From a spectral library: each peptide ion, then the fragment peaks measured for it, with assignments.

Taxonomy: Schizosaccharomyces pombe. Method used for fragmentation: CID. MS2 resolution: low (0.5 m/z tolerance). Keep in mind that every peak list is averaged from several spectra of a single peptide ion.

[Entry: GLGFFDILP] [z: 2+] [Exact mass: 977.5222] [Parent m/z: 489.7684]
m/z (Th)	RA	Ion
171.1	4	b2
196.0	3
229.2	5	y2
341.6	4
343.5	3
347.2	5	a4
362.4	5
375.4	4
405.3	5
412.7	4
419.5	6
425.5	3
426.3	4
430.4	5
431.1	7
432.4	6
433.3	3
435.5	4
443.3	3
444.1	4
445.4	4
453.3	5
454.4	3
457.2	7	y4
462.3	8
522.4	10	b5
528.3	4
572.4	3
604.4	6	y5
637.7	3
693.5	3
732.5	3	b7-H2O
750.3	25	b7
751.3	3
808.3	7	y7
809.4	3	y7 iso1
845.6	9	b8-H2O
846.7	6	b8-H2O iso1
863.4	100	b8
864.5	11	b8 iso1
END
Reliability: very strong

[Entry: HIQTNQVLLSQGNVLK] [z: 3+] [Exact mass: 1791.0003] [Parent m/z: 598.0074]
m/z (Th)	RA	Ion
260.2	14	y2
411.4	28	b7 2+
467.8	50	b8 2+
515.6	23
524.4	62	b9 2+
530.4	52	y5
554.2	15
559.0	16	b10-H2O 2+
559.3	15
562.5	18
563.2	21
566.5	23
567.9	38	b10 2+
568.5	16
570.7	14
579.4	16
580.1	26
585.6	26
586.4	31
589.2	32
616.0	20
658.4	21	y6
660.5	25	b12 2+
677.1	81
711.3	20
713.1	34
722.4	21	b6
732.7	38
741.6	100
745.4	51	y7
758.3	14
767.1	97	b14 2+
782.8	33
814.7	36
821.4	31	b7
822.5	18	b7 iso1
823.7	87	b15 2+
858.5	24	y8
934.6	20	b8
971.6	15	y9
END
Reliability: very strong

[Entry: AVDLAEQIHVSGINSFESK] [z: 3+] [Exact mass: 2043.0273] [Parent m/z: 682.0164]
m/z (Th)	RA	Ion
421.2	11
491.3	8
578.4	7
582.2	7
603.0	12	y11 2+
625.6	5	y17 3+
639.5	11
645.5	5
646.6	23
647.4	8
651.4	5
652.0	7
654.5	8
655.7	28
659.5	14	y12 2+
660.4	13
661.4	6
663.3	8
664.2	14
666.7	7
667.5	12	b13 2+
669.4	11
670.8	9
672.6	33
673.4	13
723.4	5	y13 2+
762.5	5
779.0	8	y14-H2O 2+
788.2	30	y14 2+
823.5	41	y15 2+
824.6	7
871.6	9
872.4	16
880.3	19	y16 2+
881.4	7
905.8	5
928.3	6
929.2	6
937.7	100	y17 2+
1159.6	6
END
Reliability: very strong

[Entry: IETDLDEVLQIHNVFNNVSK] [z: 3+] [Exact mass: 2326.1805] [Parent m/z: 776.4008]
m/z (Th)	RA	Ion
243.1	3	b2
529.8	4	y9 2+
586.6	4	y10 2+
641.6	4
642.5	3
650.3	6	y11 2+
676.3	5
689.8	10	y18-H2O 3+
694.8	4
707.1	12	y12 2+
708.3	4
709.7	3
714.2	8
737.7	3
738.4	4
740.9	67
749.9	4
756.3	7
757.1	4
758.6	9
759.4	4
762.2	5
764.7	19
767.0	4
821.0	7	y14 2+
878.4	20	y15 2+
879.0	8
921.2	4
935.3	11	y16 2+
992.7	11	y17 2+
1012.6	5
1015.1	5
1033.4	4
1034.3	6
1043.2	100	y18 2+
1044.1	12
1070.1	4
1089.8	4
1098.7	7
1107.7	6	y19 2+
END
Reliability: very strong